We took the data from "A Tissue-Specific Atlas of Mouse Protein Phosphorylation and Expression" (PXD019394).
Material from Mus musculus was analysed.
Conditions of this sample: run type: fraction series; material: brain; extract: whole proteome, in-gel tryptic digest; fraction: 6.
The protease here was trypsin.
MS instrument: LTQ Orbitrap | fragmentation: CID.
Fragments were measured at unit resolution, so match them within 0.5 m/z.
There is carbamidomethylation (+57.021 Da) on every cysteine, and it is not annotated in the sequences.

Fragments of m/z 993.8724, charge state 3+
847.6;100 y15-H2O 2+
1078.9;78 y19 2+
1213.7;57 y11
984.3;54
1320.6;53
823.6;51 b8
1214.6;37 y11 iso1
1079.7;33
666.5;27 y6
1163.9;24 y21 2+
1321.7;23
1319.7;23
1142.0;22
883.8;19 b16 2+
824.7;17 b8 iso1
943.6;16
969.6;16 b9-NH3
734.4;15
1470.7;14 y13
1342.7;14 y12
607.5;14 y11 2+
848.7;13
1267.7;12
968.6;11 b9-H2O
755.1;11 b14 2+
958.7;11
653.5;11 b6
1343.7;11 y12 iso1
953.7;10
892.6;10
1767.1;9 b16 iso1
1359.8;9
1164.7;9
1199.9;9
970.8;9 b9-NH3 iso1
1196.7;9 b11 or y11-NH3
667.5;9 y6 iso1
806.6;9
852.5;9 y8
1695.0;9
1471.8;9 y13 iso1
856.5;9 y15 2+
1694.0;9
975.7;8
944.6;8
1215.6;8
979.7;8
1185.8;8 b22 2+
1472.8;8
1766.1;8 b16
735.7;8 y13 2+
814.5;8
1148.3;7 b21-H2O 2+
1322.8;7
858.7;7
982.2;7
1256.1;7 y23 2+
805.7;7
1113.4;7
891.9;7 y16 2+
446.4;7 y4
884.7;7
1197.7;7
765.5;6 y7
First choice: QLQVLAGIYPIAQIQEPYTSVGYLASR via the M+1 peak 85%; none of these 15%
Mods: none | Share of listed intensity explained: 59% | Cleavages seen: 13 of 26 | Protein match: Guanine nucleotide-binding protein-like 1 (Gnl1, P36916)